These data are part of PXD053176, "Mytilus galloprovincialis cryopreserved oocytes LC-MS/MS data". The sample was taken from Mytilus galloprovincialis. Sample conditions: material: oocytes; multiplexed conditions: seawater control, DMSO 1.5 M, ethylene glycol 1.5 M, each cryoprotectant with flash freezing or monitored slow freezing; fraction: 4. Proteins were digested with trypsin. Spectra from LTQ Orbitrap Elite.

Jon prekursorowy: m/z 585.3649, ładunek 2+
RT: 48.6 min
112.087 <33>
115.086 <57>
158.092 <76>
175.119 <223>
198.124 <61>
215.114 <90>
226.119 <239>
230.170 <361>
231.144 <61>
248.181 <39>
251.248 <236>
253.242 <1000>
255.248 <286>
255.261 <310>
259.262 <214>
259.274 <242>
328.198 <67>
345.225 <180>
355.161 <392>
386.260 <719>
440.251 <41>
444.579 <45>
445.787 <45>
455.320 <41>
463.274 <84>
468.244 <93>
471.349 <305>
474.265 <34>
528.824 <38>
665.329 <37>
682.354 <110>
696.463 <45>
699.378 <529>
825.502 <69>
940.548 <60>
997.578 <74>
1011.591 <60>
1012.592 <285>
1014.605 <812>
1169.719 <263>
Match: IK(+229.16)PQEIGR
Confidence in the match: firm
Elemental formula: C49[13C]4H93N14[15N]O14
Monoisotopic mass: 1168.7131 Da
Precursor error: +1.8 ppm
Bond coverage: 5 of 7
From protein: Filamin (MGAL_10B000650, A0A8B6DL76)
Position in protein: 1892-1899
Protein's organism: Mytilus galloprovincialis
Assignments:
  175.119 y1
  345.225 y3
  474.265 y4
  699.378 y6
  528.824 y7 2+
  471.349 b2
  696.463 b4
  825.502 b5
  158.092 y1-NH3
  215.114 y2-NH3
  328.198 y3-NH3
  682.354 y6-NH3
  1169.719 precursor
  355.161 int PQE
  468.244 int PQEI
  112.087 Imm-R-NH3
  230.170 intact tag